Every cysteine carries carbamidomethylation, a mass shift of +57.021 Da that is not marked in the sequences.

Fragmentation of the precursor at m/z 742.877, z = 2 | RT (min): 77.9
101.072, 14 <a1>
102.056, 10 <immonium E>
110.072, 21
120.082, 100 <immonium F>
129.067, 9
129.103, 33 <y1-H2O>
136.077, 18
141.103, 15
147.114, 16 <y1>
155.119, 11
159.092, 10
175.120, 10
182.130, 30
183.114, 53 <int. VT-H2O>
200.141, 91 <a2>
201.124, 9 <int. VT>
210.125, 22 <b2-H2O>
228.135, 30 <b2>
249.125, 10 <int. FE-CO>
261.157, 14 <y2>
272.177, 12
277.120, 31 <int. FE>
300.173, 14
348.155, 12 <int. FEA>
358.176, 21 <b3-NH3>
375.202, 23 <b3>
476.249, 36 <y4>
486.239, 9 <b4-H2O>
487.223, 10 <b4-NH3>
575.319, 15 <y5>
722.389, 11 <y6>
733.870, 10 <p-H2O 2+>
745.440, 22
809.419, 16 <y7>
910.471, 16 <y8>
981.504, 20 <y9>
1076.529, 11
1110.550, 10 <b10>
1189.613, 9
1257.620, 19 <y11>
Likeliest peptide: QVFEATSFVTNNK
Match confidence: 99%
PTMs: none
Elemental formula: C66H101N17O22
Monoisotopic mass: 1483.7307 Da
Cleavages seen: 11 of 12
Organism: Candida albicans
Precursor neutral mass: 1483.739 Da
Order taken from the database: Q1-V2

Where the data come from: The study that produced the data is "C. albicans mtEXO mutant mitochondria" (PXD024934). Material from Candida albicans was analysed. Isolated mitochondria; filter-aided sample preparation with trypsin digestion on 30 kDa spin filters; LC-MS/MS on an LTQ Orbitrap Elite. Recorded for this sample: material: isolated mitochondria; extract: FASP trypsin digest. Proteolysis was carried out with trypsin. The peptide ions were fragmented by HCD; the mass spectrometer was LTQ Orbitrap Elite.